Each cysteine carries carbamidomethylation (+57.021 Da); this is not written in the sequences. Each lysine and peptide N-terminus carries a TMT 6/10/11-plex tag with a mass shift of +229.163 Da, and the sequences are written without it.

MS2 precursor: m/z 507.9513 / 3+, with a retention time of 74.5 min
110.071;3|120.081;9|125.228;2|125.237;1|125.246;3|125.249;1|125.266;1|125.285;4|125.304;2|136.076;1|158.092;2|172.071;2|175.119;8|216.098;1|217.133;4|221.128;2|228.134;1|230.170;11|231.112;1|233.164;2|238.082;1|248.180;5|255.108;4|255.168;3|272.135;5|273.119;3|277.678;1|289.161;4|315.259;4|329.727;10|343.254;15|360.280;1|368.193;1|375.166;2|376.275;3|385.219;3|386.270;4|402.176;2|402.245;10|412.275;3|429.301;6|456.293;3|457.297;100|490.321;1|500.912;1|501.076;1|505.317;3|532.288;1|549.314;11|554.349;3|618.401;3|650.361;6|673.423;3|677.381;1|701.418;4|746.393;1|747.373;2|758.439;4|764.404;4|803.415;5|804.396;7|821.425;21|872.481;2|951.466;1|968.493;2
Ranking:
  LNPFGNTFLNR, near certain, 99%
Modifications: only the fixed ones; Calculated mass: 1520.8303 Da; Share of listed intensity explained: 78%; Cleavages seen: 10 of 10; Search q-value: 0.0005; Precursor neutral mass: 1520.832 Da
Peak assignments:
175.119  y1+
289.161  y2+
402.245  y3+
549.314  y4+
650.361  y5+
764.404  y6+
821.425  y7+
968.493  y8+
343.254  b1+
457.297  b2+
554.349  b3+
701.418  b4+
758.439  b5+
872.481  b6+
158.092  y1-NH3+
272.135  y2-NH3+
385.219  y3-NH3+
532.288  y4-NH3+
746.393  y6-H2O+
747.373  y6-NH3+
803.415  y7-H2O+
804.396  y7-NH3+
951.466  y8-NH3+
315.259  a1+
429.301  a2+
673.423  a4+
172.071  internal GN
216.098  internal NT
228.134  internal LN
255.108  internal GNT-H2O
273.119  internal GNT
120.081  Imm-F
230.170  whole tag

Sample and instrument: The sample was taken from Gadus morhua. Sample details: material: liver. Proteins were digested with trypsin. The measurements used Q Exactive as the mass spectrometer and HCD for fragmentation.